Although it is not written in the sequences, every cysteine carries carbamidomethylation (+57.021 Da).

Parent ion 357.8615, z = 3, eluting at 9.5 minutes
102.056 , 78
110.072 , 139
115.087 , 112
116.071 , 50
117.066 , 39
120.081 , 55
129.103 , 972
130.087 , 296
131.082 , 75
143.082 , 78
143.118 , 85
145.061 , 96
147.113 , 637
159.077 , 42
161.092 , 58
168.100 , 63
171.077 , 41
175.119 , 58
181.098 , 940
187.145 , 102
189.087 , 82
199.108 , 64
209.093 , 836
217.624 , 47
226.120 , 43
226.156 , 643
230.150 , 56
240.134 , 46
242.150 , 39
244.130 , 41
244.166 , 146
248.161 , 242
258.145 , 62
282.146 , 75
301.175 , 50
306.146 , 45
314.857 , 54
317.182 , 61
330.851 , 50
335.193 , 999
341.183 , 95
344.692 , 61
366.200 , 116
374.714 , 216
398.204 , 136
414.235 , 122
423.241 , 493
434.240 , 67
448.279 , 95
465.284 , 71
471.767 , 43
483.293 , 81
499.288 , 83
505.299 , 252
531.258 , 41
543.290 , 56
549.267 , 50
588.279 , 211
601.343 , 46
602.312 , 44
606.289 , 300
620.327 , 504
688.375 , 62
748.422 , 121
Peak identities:
102.06 → a1
116.07 → y2-17^2
129.10 → y1-18
130.09 → y1-17
147.11 → y1
161.09 → internal ST-28
168.10 → y3^2
171.08 → internal ST-18
189.09 → internal ST
199.11 → a2
209.09 → b2-18
217.62 → b4-18^2
226.16 → internal PK
230.15 → y2-18
240.13 → internal GIS-18
244.13 → internal KN(+0.98)
248.16 → y2
258.15 → internal GIS
306.15 → b3-18
317.18 → y3-18
335.19 → y3
341.18 → internal PKN(+0.98)
366.20 → y7-17^2
374.71 → y7^2
398.20 → internal PKN(+0.98)G
414.24 → y8-18^2
423.24 → y8^2
434.24 → b4-18
448.28 → y4
471.77 → y9^2
505.30 → y5
549.27 → b5-18
602.31 → y6-18
606.29 → b6-18
620.33 → y6
748.42 → y7
Interpretation: EPPKN(+0.98)GISTK
Conf.: firm
Chemical formula: C46H78N12O17
Monoisotopic mass: 1070.5608 Da
Precursor mass error: +1.8 ppm
Share of listed intensity explained: 73%
Cleavages seen: 9 of 9
Species: Homo sapiens
Stretches of unproven order: none

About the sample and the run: Sampled organism(s): Homo sapiens. Conditions of this sample: material: blood plasma; clinical group: obesity; extract: undepleted plasma digest. Peptides were produced with trypsin as the protease. Fragmentation was done with HCD.